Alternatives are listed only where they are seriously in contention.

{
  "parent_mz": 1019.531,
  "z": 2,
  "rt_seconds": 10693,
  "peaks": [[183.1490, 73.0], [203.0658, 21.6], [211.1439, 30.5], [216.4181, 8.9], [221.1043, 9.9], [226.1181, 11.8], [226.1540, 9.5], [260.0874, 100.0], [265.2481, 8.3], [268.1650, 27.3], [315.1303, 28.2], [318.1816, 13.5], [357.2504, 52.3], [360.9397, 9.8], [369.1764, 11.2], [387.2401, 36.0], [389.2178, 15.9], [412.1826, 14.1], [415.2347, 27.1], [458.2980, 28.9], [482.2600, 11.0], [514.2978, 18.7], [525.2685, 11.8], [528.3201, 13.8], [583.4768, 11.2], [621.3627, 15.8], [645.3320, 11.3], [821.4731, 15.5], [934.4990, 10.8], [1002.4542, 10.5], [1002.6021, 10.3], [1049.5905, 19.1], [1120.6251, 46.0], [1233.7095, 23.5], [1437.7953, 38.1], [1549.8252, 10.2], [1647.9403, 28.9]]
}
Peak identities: 357.2504 -> y(3) +PIK, 458.2980 -> y(4) +T, 621.3627 -> y(5) +Y, 821.4731 -> y(7) +SI, 1049.5905 -> y(9) +ID, 1120.6251 -> y(10) +A, 1233.7095 -> y(11) +I, 1437.7953 -> y(13) +GF, 1647.9403 -> y(15) +PI, 203.0658 -> b(2) +SD, 260.0874 -> b(3) +G, 183.1490 -> internal-PI-28, 211.1439 -> internal-PI, 268.1650 -> internal-PIG, 318.1816 -> internal-IGF, 389.2178 -> internal-GFIA, 415.2347 -> internal-PIGF, 528.3201 -> internal-PIGFI
Call: SDGMPIGFIAIDSIYTPIK
Chance of being right: 99%
PTMs: none
Matched intensity: 70%
Bonds covered: 11 of 18
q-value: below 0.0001
Protein: DNA-directed RNA polymerase subunit alpha (rpoA, Q8KAJ8)
Precursor neutral mass: 2037.047 Da
Order taken from the database: S1-D2, P5-I6, G7-F8, I11-D12, S13-I14, P17-K19

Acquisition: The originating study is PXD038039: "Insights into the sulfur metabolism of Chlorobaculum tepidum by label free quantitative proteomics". Organism: Chlorobaculum tepidum TLS. Sample details: material: whole cell lysate; time: 40 hours post incubation. Cleavage enzyme: trypsin. Frag. method: HCD.